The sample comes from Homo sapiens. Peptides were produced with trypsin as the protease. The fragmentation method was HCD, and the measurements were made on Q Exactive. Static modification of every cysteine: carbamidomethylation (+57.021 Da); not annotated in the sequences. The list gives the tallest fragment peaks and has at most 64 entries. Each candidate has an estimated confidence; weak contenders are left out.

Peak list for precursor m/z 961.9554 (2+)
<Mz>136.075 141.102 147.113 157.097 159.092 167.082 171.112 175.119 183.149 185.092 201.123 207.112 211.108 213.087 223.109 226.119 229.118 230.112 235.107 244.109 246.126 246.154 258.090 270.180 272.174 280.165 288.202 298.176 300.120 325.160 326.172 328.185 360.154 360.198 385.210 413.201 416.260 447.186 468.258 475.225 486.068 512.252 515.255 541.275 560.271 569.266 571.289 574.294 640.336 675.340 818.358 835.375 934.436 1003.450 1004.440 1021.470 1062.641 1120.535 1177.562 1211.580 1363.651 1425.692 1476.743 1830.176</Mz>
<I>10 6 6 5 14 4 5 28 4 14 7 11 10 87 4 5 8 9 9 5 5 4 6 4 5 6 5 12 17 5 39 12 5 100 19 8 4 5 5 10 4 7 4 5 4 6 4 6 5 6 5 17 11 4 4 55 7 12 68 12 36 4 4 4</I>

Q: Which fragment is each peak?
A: 175.12 [y1] | 360.20 [y3] | 475.23 [y4] | 574.29 [y5] | 675.34 [y6] | 835.38 [y7] | 934.44 [y8] | 1021.47 [y9] | 1120.54 [y10] | 1177.56 [y11] | 1363.65 [y12] | 235.11 [b2] | 447.19 [b4] | 560.27 [b5] | 1004.44 [y9-NH3] | 207.11 [a2] | 157.10 [int. GV] | 167.08 [int. SP-H2O] | 185.09 [int. SP] | 201.12 [int. TV] | 213.09 [int. PD] | 229.12 [int. DL] | 244.11 [int. WG] | 300.12 [int. SPD] | 326.17 [int. PDL] | 413.20 [int. SPDL] | 512.25 [int. PDLW] | 159.09 [imm W]

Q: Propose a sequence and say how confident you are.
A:
  FSPDLWGVSVCTVDGQR, probability 99%

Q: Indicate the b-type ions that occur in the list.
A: b2, b4 and b5.

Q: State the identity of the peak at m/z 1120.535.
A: m/z 1120.535 represents y10, namely the last 10 residues (VSVCTVDGQR), charge 1+.

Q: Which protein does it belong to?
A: Glutaminase kidney isoform, mitochondrial (GLS, O94925), residues 256 to 272.

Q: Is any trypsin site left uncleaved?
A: None present.